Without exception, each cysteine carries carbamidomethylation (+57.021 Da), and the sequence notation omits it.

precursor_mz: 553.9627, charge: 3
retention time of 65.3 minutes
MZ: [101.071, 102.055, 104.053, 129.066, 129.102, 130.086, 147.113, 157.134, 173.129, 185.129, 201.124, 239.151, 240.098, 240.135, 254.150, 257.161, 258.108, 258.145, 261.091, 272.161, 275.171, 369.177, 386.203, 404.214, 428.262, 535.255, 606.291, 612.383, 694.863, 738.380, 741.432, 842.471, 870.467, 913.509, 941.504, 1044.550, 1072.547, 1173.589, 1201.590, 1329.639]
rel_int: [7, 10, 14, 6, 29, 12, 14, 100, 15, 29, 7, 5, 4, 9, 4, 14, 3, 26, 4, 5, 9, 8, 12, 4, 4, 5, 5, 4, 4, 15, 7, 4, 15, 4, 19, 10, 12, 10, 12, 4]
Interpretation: ALSLARALEEAMEQK
Match probability: 99%
Mods: none
Calculated mass: 1658.8662 Da
Precursor error: +0.1 ppm
Bonds covered: 8 of 14
Protein match: Myosin-9 (Myh9, Q8VDD5)
Position in protein: 1478-1492
Organism: Mus musculus
Precursor neutral mass: 1658.866 Da
Marked peaks: y1 (147.113); y2 (275.171); y3 (404.214); y4 (535.255); y5 (606.291); y12++ (694.863); y13++ (738.380); b2 (185.129); b3 (272.161); b6 (612.383); y1-H2O (129.102); y1-NH3 (130.086); y2-H2O (257.161); y2-NH3 (258.145); y3-H2O (386.203); b3-H2O (254.150); a2 (157.134); internal LS-CO (173.129); internal LS (201.124); internal EQ-H2O (240.098); internal EQ (258.108); internal ME (261.091); internal SLAR (428.262); Imm-Q (101.071); Imm-E (102.055); Imm-M (104.053)

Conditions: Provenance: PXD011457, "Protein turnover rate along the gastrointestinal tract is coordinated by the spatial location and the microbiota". Species: Mus musculus. Recorded for this sample: treatment: germ-free. The digestion used trypsin. Fragmentation used: HCD.